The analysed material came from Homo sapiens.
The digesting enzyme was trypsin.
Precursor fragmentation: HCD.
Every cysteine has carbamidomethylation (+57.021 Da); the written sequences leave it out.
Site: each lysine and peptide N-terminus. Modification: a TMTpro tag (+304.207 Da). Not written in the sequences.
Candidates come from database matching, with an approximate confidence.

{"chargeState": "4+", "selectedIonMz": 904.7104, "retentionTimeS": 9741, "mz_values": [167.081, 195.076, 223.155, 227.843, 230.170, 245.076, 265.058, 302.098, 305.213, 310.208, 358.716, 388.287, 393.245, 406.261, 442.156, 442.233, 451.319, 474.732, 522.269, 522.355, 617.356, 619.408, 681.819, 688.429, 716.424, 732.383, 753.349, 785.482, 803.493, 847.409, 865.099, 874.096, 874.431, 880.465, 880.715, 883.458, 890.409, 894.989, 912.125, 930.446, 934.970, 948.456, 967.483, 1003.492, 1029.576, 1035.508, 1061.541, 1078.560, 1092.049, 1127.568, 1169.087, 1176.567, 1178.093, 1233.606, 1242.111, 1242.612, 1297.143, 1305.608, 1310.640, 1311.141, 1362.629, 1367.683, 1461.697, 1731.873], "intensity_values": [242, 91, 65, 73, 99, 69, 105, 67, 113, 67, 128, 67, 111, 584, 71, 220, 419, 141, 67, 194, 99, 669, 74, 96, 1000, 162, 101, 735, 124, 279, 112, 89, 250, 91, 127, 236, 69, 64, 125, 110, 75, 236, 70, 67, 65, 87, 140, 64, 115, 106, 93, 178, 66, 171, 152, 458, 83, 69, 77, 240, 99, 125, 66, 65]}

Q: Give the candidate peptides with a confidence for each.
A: TPNDDTLDEGVGLVHSNIATEHIPS[Phospho]PAK (99%)

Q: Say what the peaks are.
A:
785.482	y(5)-H3PO4
619.408	y(3)
406.261	b(1)
451.319	y(1)
847.409	b(5)
874.431	b(22)+++ isotope
883.458	y(5)
948.456	b(6)
442.233	y(5)++
522.355	y(2)
1176.567	b(8)
1233.606	b(21)-NH3++
732.383	b(4)
1242.111	b(21)++
1061.541	b(7)
305.213	cleaved tag
393.245	y(5)-H3PO4++
930.446	b(6)-H2O
265.058	internal PS[Phospho]
1362.629	b(10)
617.356	b(3)
688.429	y(4)-H3PO4
1169.087	b(20)-NH3++
874.096	b(22)+++
1310.640	b(22)++
934.970	y(14)-NH3++
442.156	internal PNDD
1305.608	b(9)
245.076	internal DE
302.098	internal DEG
310.208	y(3)++
1461.697	b(11)
1731.873	y(13)-NH3

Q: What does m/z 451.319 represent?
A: The peak at m/z 451.319 comes from y(1), that is, the last residue (K), charge 1+.

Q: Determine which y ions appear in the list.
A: y1, y2, y3 and y5.

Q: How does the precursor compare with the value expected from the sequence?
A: We calculate m/z 904.7101, so the error is +0.3 ppm.

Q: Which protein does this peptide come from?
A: Hydroxymethylglutaryl-CoA synthase, cytoplasmic (HMGCS1, Q01581), residues 471 to 498.